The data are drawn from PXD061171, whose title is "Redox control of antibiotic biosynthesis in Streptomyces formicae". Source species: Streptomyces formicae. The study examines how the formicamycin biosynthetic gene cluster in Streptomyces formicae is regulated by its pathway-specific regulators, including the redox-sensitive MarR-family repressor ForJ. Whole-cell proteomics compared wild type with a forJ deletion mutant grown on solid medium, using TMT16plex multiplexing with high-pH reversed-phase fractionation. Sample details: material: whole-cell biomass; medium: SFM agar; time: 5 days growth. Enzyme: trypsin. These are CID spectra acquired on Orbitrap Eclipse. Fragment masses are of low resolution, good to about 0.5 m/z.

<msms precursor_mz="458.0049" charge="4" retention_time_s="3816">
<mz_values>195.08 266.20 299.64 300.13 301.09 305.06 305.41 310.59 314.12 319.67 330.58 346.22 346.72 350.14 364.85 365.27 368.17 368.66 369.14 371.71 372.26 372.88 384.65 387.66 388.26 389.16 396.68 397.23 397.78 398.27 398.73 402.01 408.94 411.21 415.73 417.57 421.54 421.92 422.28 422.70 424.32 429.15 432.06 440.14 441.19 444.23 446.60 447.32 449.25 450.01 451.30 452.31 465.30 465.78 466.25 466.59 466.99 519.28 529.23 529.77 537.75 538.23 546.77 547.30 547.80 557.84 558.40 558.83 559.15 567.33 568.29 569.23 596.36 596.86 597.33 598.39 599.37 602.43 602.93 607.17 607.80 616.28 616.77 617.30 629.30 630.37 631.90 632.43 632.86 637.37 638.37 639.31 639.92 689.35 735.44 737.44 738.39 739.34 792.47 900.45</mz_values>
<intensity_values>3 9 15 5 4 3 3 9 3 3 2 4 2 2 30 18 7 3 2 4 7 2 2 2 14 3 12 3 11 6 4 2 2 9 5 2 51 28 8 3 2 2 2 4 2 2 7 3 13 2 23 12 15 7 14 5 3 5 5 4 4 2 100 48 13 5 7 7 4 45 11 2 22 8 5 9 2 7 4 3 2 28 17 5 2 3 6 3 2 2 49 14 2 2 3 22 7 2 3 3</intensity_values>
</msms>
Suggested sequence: [TMTpro]-FDAVYHGHFK[TMTpro]
How sure: 99%
Runners-up: n/a
Calculated monoisotopic mass: 1827.9917 Da
Precursor mass error: -0.7 ppm
Explained intensity: 48%
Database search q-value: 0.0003
Order not shown by the fragments: F1-D2
Assignments:
451.30,y1+
598.39,y2+
299.64,y2++
735.44,y3+
792.47,y4+
396.68,y4++
465.30,y5++
546.77,y6++
596.36,y7++
631.90,y8++
421.54,y8+++
567.33,b2+
638.37,b3+
737.44,b4+
900.45,b5+
616.28,b8++
424.32,a1+
568.29,b2+ iso1
599.37,y2+ iso1
639.31,b3+ iso1
738.39,b4+ iso1